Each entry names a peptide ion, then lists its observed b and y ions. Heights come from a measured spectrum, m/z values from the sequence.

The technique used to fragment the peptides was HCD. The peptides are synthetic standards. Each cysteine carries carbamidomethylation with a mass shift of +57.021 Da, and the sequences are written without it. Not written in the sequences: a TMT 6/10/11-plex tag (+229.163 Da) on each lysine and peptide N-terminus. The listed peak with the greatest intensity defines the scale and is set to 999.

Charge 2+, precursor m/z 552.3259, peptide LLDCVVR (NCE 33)
175.119	999	y(1)
274.187	60	y(2)
343.254	310	b(1)
373.256	30	y(3)
456.338	130	b(2)
533.286	909	y(4)
571.365	749	b(3)
648.313	60	y(5)
731.396	230	b(4)
761.397	140	y(6)
830.464	250	b(5)
929.533	150	b(6)

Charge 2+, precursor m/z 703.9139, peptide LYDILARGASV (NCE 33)
118.086	20	y(1)
205.118	180	y(2)
276.155	10	y(3)
333.177	20	y(4)
343.254	629	b(1)
489.278	50	y(5)
506.318	150	b(2)
537.829	410	b(7) 2+
560.315	80	y(6)
566.340	50	b(8) 2+
601.858	140	b(9) 2+
621.345	999	b(3)
645.374	220	b(10) 2+
673.399	120	y(7)
734.429	280	b(4)
786.483	789	y(8)
847.513	230	b(5)
901.510	150	y(9)
918.550	130	b(6)
1064.573	340	y(10)

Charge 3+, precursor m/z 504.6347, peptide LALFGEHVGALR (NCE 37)
175.119	250	y(1)
288.203	30	y(2)
326.698	310	y(6) 2+
343.254	140	b(1)
359.240	40	y(3)
391.219	10	y(7) 2+
414.291	420	b(2)
416.262	999	y(4)
419.730	40	y(8) 2+
493.264	50	y(9) 2+
499.287	350	b(7) 2+
515.330	849	y(5)
527.375	599	b(3)
548.821	30	b(8) 2+
549.806	10	y(10) 2+
577.332	80	b(9) 2+
585.325	20	y(11) 2+
612.851	40	b(10) 2+
652.389	230	y(6)
674.444	190	b(4)
731.465	360	b(5)
781.432	50	y(7)
838.453	160	y(8)
860.508	699	b(6)
985.521	70	y(9)
997.567	10	b(7)
1098.605	10	y(10)
1169.643	20	y(11)

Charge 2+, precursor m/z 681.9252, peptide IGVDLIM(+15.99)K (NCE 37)
343.254	390	b(1)
376.276	280	y(1)
400.276	240	b(2)
499.344	200	b(3)
523.311	80	y(2)
614.371	999	b(4)
636.395	50	y(3)
727.455	410	b(5)
749.479	90	y(4)
840.539	310	b(6)
864.506	40	y(5)
987.575	20	b(7)
1020.596	70	y(7)

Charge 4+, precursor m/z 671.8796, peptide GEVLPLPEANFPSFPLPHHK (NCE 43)
257.171	60	y(2) 2+
287.192	30	b(1)
325.700	100	y(3) 2+
374.227	250	y(4) 2+
376.276	280	y(1)
416.234	360	b(2)
430.769	20	y(5) 2+
479.295	130	y(6) 2+
513.335	500	y(2)
515.303	679	b(3)
552.829	60	y(7) 2+
596.345	20	y(8) 2+
628.387	999	b(4)
644.872	130	y(9) 2+
650.394	100	y(3)
718.406	20	y(10) 2+
725.440	140	b(5)
747.446	400	y(4)
838.524	260	b(6)
860.530	20	y(5)
957.583	120	y(6)
1104.652	10	y(7)
1191.684	10	y(8)
1288.736	40	y(9)

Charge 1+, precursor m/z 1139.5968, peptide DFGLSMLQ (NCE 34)
147.076	170	y(1)
345.197	739	b(1)
492.266	380	b(2)
549.287	709	b(3)
662.371	799	b(4)
749.403	999	b(5)
880.444	789	b(6)
993.528	310	b(7)

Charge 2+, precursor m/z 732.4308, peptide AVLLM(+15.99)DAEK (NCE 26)
301.207	310	b(1)
376.276	380	y(1)
400.276	450	b(2)
505.318	50	y(2)
513.360	440	b(3)
576.355	999	y(3)
626.444	420	b(4)
691.382	280	y(4)
773.479	140	b(5)
838.418	300	y(5)
888.506	669	b(6)
951.502	250	y(6)
959.543	50	b(7)
1064.586	320	y(7)
1088.586	200	b(8)
1163.654	190	y(8)

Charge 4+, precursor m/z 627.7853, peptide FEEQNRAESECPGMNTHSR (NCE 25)
262.151	80	y(2)
307.654	40	y(5) 2+
373.174	80	y(6) 2+
399.210	120	y(3)
450.211	599	y(8) 2+
500.258	120	y(4)
530.227	120	y(9) 2+
614.300	400	y(5)
617.307	200	b(8) 2+
660.823	120	b(9) 2+
725.344	919	b(10) 2+
745.341	160	y(6)
802.362	160	y(7)
805.359	999	b(11) 2+
882.396	559	b(13) 2+
899.415	360	y(8)
947.917	80	b(14) 2+

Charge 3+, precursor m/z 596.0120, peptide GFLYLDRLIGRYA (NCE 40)
253.118	246	y(2)
287.192	169	b(1)
424.759	584	y(7) 2+
434.260	630	b(2)
466.241	353	y(4)
547.344	999	b(3)
547.813	430	b(7) 2+
579.325	415	y(5)
676.888	123	y(11) 2+
689.408	230	b(10) 2+
692.409	415	y(6)
710.407	830	b(4)
938.518	215	b(6)

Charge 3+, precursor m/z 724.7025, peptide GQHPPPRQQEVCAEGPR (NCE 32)
175.119	340	y(1)
272.172	60	y(2)
276.658	140	b(3) 2+
287.192	160	b(1)
325.185	60	b(4) 2+
329.193	779	y(3)
415.250	779	b(2)
458.236	40	y(4)
500.288	60	b(7) 2+
529.273	60	y(5)
552.309	999	b(3)
689.304	100	y(6)
692.868	220	b(10) 2+
713.846	60	y(12) 2+
742.402	80	b(11) 2+
762.373	220	y(13) 2+
788.372	220	y(7)
810.899	699	y(14) 2+
822.417	60	b(12) 2+
857.936	60	b(13) 2+
879.429	160	y(15) 2+
917.415	100	y(8)
922.457	160	b(14) 2+
943.458	40	y(16) 2+
950.968	40	b(15) 2+
999.494	160	b(16) 2+
1045.473	80	y(9)
1173.532	160	y(10)

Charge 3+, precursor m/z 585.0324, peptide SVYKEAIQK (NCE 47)
317.202	999	b(1)
376.276	849	y(1)
416.271	699	b(2)
468.800	210	b(4) 2+
504.334	679	y(2)
533.321	539	b(5) 2+
568.839	370	b(6) 2+
579.334	440	b(3)
617.418	300	y(3)
625.381	80	b(7) 2+
669.413	90	y(7) 2+
688.456	340	y(4)
817.498	220	y(5)
1065.635	110	b(5)

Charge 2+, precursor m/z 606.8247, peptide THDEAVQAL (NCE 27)
132.102	60	y(1)
203.139	70	y(2)
331.198	120	y(3)
356.677	100	b(4) 2+
392.195	539	b(5) 2+
430.266	20	y(4)
441.730	320	b(6) 2+
468.277	10	b(2)
505.759	999	b(7) 2+
541.277	509	b(8) 2+
583.304	40	b(3)
712.346	50	b(4)
783.383	160	b(5)
882.452	400	b(6)
1010.510	50	b(7)

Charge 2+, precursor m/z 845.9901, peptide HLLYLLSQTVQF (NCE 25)
294.145	764	y(2)
393.213	176	y(3)
480.313	59	b(2)
491.818	176	b(6) 2+
494.261	88	y(4)
535.334	206	b(7) 2+
593.397	176	b(3)
599.363	353	b(8) 2+
622.320	88	y(5)
649.887	999	b(9) 2+
699.421	206	b(10) 2+
709.352	59	y(6)
756.461	264	b(4)
763.451	470	b(11) 2+
869.545	441	b(5)
982.629	735	b(6)
1069.661	264	b(7)
1197.719	206	b(8)
1298.767	206	b(9)
1397.835	235	b(10)

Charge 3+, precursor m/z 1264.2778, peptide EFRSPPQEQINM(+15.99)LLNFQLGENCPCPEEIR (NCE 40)
175.119	240	y(1)
288.203	260	y(2)
359.213	130	b(1)
417.246	100	y(3)
472.264	30	b(6) 2+
506.281	50	b(2)
536.293	70	b(7) 2+
600.814	270	b(8) 2+
643.341	260	y(5)
662.382	160	b(3)
664.843	579	b(9) 2+
721.385	320	b(10) 2+
749.414	130	b(4)
778.407	999	b(11) 2+
803.372	70	y(6)
851.925	220	b(12) 2+
900.424	420	y(7)
908.467	70	b(13) 2+
1060.455	120	y(8)
1071.578	60	b(7)
1174.498	210	y(9)
1200.621	190	b(8)
1303.541	60	y(10)
1328.680	90	b(9)
1360.562	310	y(11)
1441.764	50	b(10)
1473.646	130	y(12)
1601.705	50	y(13)
1748.773	40	y(14)